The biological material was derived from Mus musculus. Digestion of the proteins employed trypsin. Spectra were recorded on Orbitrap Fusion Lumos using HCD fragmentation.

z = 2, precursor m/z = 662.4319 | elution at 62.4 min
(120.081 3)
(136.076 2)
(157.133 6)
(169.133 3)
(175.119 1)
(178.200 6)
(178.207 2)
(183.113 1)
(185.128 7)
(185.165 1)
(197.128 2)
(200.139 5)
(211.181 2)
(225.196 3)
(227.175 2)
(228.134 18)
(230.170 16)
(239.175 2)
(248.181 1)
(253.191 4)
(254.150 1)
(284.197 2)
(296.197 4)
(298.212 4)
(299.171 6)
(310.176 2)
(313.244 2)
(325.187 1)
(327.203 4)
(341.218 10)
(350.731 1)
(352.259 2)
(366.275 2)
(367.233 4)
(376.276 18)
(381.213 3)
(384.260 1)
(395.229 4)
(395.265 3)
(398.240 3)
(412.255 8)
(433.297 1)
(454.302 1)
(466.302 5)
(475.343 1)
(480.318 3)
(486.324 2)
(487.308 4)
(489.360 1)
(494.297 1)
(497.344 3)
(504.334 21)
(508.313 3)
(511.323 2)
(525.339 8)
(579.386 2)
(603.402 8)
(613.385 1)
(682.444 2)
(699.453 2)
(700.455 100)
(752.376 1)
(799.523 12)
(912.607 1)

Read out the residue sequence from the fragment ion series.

The uncharged mass of the precursor at m/z 662.4319 (2+) is 1322.849 Da.

The y ions, taken from the C-terminus, build up from water plus a proton (19.018):
y1 376.276: +357.258 = K(+229.16)
y2 504.334: +128.058 = Q
y3 603.402: +99.068 = V
y4 700.455: +97.053 = P
y5 799.523: +99.068 = V
y6 912.607: +113.084 = L/I
Remaining mass between the last y ion and MH+: 411.25 = residues left unassigned

With a proton (1.007) as the starting point, the b ladder from the N-terminus reads:
b2 185.128: +184.121 = a gap that could be A + L/I
b3 298.212: +113.084 = L/I
b4 412.255: +114.043 = N
b5 525.339: +113.084 = L/I

That gives <gap 184.121>LNLVPVQK[TMT6plex]; these steps do not settle the rest. Leu and Ile weigh the same, so both are written L.

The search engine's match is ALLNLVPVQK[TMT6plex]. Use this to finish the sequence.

AL accounts for the 184.121 gap (calc. 184.121).
Whole peptide: calculated 1322.849 Da, measured 1322.849.

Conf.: 99%
Peak identities: [(157.133, "a2+"), (169.133, "internal VP-CO"), (185.128, "b2+"), (197.128, "internal VP"), (200.139, "internal LN-CO"), (227.175, "internal LL"), (228.134, "internal LN"), (230.170, "tag ion"), (296.197, "internal VPV"), (298.212, "b3+"), (325.187, "internal PVQ"), (327.203, "internal NLV"), (341.218, "internal LLN"), (376.276, "y1+"), (384.260, "a4+"), (395.229, "b4-NH3+"), (412.255, "b4+"), (454.302, "internal LLNL"), (486.324, "y2-H2O+"), (487.308, "y2-NH3+"), (497.344, "a5+"), (504.334, "y2+"), (508.313, "b5-NH3+"), (525.339, "b5+"), (603.402, "y3+"), (682.444, "y4-H2O+"), (700.455, "y4+"), (799.523, "y5+"), (912.607, "y6+")]